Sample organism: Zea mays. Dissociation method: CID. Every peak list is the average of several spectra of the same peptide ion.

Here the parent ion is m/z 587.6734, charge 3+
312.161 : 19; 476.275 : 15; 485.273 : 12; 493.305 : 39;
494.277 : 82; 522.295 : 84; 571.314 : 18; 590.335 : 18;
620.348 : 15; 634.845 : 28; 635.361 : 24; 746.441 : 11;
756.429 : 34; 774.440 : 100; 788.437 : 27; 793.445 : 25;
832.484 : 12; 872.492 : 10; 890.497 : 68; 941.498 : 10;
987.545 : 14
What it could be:
  GKPPLPPSPPGTLPIVGH, probability 90%
Mods: none; Monoisotopic mass: 1759.9985 Da; Share of listed intensity explained: 88%; Bond coverage: 7 of 17; Protein match: Cytochrome P450 71C3 (CYP71C3, P93703); Protein positions: 52-69; Organism: Zea mays
Assignments:
| m/z | ion |
|---|---|
| 774.44 | b8 |
| 522.30 | y5 |
| 494.28 | y10++ |
| 890.50 | y9 |
| 493.31 | b5 |
| 756.43 | b8-H2O |
| 634.85 | y13++ |
| 788.44 | y16++ |
| 793.45 | y8 |
| 312.16 | y3 |
| 476.28 | b5-NH3 |
| 620.35 | b13++ |
| 987.55 | y10 |
| 485.27 | y10-H2O++ |
| 746.44 | a8 |
| 872.49 | y9-H2O |